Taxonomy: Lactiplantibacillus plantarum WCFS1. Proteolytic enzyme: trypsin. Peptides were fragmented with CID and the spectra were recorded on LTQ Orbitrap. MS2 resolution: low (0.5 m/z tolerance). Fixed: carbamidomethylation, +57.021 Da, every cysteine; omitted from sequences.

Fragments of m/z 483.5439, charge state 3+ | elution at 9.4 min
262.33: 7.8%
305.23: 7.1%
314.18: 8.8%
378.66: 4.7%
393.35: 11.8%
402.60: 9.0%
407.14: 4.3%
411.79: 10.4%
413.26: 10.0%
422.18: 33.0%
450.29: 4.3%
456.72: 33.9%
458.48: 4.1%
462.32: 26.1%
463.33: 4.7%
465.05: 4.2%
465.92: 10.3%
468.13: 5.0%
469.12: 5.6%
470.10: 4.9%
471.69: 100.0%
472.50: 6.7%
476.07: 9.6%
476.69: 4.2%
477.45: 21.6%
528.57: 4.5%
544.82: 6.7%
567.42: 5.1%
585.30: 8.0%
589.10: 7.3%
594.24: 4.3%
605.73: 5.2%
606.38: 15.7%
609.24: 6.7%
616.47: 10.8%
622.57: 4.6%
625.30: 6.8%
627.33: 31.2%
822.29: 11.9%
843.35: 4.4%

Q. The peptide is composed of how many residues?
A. 12 residues.

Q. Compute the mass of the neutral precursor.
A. With 1.00728 as the proton mass, (m/z − 1.00728) × 3 = 1447.610 Da.

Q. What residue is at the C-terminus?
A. Residue: arginine (R).

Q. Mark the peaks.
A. 262.33 [y(2)], 314.18 [y(5)++], 378.66 [y(6)++], 393.35 [y(3)], 411.79 [b(7)++], 413.26 [y(7)-H2O++], 422.18 [y(7)++], 462.32 [y(4)-H2O], 585.30 [b(10)-H2O++], 594.24 [b(10)++], 606.38 [b(5)], 609.24 [y(5)-H2O], 616.47 [y(10)-H2O++], 625.30 [y(10)++], 627.33 [y(5)], 822.29 [b(7)], 843.35 [y(7)]

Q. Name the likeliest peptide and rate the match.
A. {"AKDYQSEM(ox)SMSR": "95%", "AKDYQSEMSM(ox)SR": "5%"}
Positional isomers that this scan does not fully resolve.